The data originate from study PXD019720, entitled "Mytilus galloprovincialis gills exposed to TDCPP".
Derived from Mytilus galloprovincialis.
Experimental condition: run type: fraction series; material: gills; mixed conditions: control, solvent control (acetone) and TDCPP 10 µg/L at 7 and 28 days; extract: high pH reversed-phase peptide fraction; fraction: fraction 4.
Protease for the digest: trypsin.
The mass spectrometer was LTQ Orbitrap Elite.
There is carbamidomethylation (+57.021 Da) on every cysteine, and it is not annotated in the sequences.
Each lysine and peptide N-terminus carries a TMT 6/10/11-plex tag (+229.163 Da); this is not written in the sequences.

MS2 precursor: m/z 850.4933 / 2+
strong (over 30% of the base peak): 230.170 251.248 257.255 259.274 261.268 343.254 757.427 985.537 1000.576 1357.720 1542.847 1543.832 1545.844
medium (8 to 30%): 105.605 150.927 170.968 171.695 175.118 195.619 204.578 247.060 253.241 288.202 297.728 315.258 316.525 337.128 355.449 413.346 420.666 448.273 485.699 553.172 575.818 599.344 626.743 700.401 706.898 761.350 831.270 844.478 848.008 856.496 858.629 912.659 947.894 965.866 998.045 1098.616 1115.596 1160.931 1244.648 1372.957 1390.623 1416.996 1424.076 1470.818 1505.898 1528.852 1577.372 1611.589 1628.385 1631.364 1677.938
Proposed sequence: LIEDGVELVTNIR (very high, 99%)
Modifications: only the fixed ones
Calculated monoisotopic mass: 1698.9719 Da
Matched intensity: 36%
Protein: Dynein regulatry complex protein 1 (MGAL_10B004609, A0A8B6DGU4)
Taxon: Mytilus galloprovincialis
Fragment annotation: 1000.58 is y9, 230.17 is tag ion, 985.54 is b7, 1357.72 is y12, 343.25 is b1, 757.43 is b5, 1115.60 is y10, 1244.65 is y11, 175.12 is y1, 315.26 is a1, 1098.62 is b8, 856.50 is b6, 700.40 is b4, 844.48 is y7, 288.20 is y2